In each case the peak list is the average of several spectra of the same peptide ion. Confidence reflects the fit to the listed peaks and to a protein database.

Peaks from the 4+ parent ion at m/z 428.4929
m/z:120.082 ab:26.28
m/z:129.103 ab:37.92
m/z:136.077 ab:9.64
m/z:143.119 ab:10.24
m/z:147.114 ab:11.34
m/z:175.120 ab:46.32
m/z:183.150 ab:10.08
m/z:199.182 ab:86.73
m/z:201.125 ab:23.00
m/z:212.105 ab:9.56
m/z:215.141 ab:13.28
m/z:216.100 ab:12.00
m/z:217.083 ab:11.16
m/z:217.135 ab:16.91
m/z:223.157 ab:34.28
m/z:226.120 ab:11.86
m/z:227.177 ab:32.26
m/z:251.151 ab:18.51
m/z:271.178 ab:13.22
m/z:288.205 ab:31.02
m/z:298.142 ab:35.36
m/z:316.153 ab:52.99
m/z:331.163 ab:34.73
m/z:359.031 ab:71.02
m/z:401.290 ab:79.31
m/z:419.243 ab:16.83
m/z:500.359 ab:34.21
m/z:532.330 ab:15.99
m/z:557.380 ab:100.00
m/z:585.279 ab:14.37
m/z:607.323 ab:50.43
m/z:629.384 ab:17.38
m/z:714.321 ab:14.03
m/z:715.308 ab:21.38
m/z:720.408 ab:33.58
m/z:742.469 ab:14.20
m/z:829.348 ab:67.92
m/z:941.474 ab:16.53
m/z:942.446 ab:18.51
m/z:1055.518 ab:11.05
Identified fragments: 175.120: y1, 288.205: y2, 401.290: y3, 500.359: y4, 557.380: y5, 227.177: b2, 941.474: b9, 1055.518: b10, 271.178: y2-NH3, 199.182: a2
Putative peptide: LLDEGRAGENVGVLLR
How sure: 99%
Competing matches: n/a
PTMs: none; Calculated monoisotopic mass: 1709.9424 Da; Intensity explained: 38%

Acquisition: Taxonomy: Escherichia coli. Precursors were fragmented using HCD.